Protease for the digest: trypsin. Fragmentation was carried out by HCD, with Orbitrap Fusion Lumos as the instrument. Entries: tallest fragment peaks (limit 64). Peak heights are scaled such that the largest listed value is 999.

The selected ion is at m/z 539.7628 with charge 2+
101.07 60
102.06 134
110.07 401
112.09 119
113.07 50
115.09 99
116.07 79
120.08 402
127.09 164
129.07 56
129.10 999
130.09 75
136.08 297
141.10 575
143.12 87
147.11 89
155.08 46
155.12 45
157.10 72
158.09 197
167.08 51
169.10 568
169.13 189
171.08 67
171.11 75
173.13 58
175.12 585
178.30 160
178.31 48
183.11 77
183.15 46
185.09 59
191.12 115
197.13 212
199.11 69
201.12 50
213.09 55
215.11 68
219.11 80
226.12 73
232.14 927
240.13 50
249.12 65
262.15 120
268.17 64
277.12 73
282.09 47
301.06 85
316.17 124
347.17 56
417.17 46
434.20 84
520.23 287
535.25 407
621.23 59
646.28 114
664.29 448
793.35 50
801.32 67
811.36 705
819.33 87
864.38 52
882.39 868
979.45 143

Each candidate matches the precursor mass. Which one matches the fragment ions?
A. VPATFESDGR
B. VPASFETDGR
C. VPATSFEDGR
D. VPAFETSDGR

Chosen: D (VPAFETSDGR). b and y ions matched: 9 for A, 8 for B, 8 for C and 11 for D.

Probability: 99%
Assigned peaks: 102.06 = Imm-E | 112.09 = Imm-R-NH3 | 120.08 = Imm-F | 141.10 = internal PA-CO | 158.09 = y1-NH3 | 169.10 = internal PA | 169.13 = a2 | 175.12 = y1 | 191.12 = internal AF-CO | 197.13 = b2 | 215.11 = y2-NH3 | 219.11 = internal AF | 232.14 = y2 | 249.12 = internal FE-CO | 268.17 = b3 | 277.12 = internal FE | 316.17 = internal PAF | 347.17 = y3 | 417.17 = y4-NH3 | 434.20 = y4 | 535.25 = y5 | 646.28 = y6-H2O | 664.29 = y6 | 793.35 = y7-H2O | 811.36 = y7 | 864.38 = y8-H2O | 882.39 = y8 | 979.45 = y9